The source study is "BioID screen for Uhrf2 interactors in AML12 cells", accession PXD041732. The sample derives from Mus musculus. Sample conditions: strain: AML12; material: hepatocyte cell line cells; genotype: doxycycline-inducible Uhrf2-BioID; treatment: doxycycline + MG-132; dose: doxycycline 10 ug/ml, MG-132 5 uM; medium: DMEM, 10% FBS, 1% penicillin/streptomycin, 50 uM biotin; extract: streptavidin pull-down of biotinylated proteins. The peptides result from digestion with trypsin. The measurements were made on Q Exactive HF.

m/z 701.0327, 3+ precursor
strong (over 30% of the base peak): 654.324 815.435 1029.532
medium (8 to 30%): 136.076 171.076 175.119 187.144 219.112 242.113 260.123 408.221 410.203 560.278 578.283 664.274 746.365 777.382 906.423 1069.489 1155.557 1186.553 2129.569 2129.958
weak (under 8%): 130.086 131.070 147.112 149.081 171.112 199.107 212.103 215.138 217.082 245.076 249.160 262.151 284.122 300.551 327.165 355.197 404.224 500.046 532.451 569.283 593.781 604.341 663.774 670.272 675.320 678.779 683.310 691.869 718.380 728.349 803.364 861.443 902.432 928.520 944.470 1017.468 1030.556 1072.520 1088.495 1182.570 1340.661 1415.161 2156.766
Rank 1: KSTSSSPAPTQTLPNSITQR
Estimated confidence: 0.99
Mods: none
Chemical formula: C87H149N27O33
Precursor mass error: -2.3 ppm
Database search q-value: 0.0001
Taxon: Mus musculus
Peaks accounted for:
815.435 → y7+
746.365 → b8+
578.283 → b6+
175.119 → y1+
408.221 → y7++
1155.557 → b12-H2O+
718.380 → y6+
199.107 → b2-NH3+
604.341 → y5+
928.520 → y8+
728.349 → b8-H2O+
944.470 → b10+
327.165 → internal-PTQ
404.224 → y3+
1072.520 → b11+
675.320 → b7+